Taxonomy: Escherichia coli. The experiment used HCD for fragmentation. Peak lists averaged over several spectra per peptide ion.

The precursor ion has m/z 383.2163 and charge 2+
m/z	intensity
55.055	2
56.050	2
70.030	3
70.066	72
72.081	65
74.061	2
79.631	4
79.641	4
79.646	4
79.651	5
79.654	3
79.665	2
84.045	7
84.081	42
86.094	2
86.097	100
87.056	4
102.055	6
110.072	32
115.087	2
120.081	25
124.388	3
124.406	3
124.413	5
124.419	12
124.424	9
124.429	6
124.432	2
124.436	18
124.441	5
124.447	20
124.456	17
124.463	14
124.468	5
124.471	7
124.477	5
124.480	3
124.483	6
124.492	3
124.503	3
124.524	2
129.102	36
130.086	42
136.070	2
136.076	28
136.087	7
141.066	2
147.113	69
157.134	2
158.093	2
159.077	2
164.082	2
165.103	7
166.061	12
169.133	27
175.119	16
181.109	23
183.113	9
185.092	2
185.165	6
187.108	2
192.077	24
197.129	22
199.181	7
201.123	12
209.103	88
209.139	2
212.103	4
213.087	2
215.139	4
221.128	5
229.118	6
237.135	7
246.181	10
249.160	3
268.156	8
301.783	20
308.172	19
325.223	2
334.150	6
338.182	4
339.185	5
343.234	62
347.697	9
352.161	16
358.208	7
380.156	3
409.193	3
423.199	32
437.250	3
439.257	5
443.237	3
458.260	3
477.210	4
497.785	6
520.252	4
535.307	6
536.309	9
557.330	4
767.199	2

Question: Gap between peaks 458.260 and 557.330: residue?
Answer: For a gap of 99.070, the match is valine (V), with residue mass 99.068.

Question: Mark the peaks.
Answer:
- 147.113: y1 +K
- 246.181: y2 +V
- 343.234: y3 +P
- 458.260: y4 +D
- 557.330: y5 +V
- 347.697: y6^2 +H
- 209.103: b2 +AH
- 308.172: b3 +V
- 423.199: b4 +D
- 212.103: b4^2
- 520.252: b5 +P
- 129.102: y1-H2O
- 130.086: y1-NH3
- 325.223: y3-H2O
- 339.185: y6-NH3^2
- 181.109: a2
- 169.133: int. PV-CO
- 185.092: int. DP-CO
- 197.129: int. PV
- 209.139: int. HV-CO
- 213.087: int. DP
- 237.135: int. HV
- 352.161: int. HVD
- 70.066: imm. P
- 72.081: imm. V
- 84.081: imm. K-NH3
- 110.072: imm. H

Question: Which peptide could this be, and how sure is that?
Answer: AHVDPVK
Match confidence: 99%

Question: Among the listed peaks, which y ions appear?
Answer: y1, y2, y3, y4, y5 and y6.